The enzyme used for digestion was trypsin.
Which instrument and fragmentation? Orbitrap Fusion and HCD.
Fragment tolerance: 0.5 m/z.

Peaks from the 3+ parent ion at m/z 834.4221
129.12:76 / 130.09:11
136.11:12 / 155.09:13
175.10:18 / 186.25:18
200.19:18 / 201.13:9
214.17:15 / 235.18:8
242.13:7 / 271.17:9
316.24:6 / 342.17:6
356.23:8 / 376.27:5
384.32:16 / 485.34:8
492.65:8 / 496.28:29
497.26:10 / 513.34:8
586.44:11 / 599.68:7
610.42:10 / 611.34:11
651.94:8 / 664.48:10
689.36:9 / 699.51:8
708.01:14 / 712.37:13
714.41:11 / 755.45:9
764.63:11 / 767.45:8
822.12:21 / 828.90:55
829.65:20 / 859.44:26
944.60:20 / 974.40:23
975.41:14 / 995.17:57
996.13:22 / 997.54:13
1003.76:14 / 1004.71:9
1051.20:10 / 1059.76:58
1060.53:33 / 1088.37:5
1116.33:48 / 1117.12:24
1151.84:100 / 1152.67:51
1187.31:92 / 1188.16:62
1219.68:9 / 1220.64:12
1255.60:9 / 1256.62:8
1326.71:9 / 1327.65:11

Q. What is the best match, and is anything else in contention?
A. KAALETVDRLTESLDFTDYASR (0.99)

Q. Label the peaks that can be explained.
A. 175.10 -> y1 | 496.28 -> y4 | 611.34 -> y5 | 712.37 -> y6 | 859.44 -> y7 | 974.40 -> y8 | 944.60 -> y16^2 | 995.17 -> y17^2 | 1059.76 -> y18^2 | 1116.33 -> y19^2 | 1151.84 -> y20^2 | 1187.31 -> y21^2 | 200.19 -> b2 | 271.17 -> b3 | 384.32 -> b4 | 513.34 -> b5 | 599.68 -> b11^2 | 1327.65 -> b12 | 664.48 -> b12^2 | 708.01 -> b13^2 | 764.63 -> b14^2 | 822.12 -> b15^2 | 1003.76 -> b18^2 | 316.24 -> y3-17 | 755.45 -> b14-18^2 | 485.34 -> a5 | 586.44 -> a6 | 136.11 -> immonium Y | 497.26 -> y4 M+1 | 975.41 -> y8 M+1

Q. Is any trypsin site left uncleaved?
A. 2: after K1 and R9.

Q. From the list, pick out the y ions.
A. y1, y4, y5, y6, y7, y8, y16, y17, y18, y19, y20 and y21.

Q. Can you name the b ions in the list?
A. b2, b3, b4, b5, b11, b12, b13, b14, b15 and b18.

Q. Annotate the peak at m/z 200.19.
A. It is b2 at m/z 200.19: the first 2 residues (KA), charge 1+.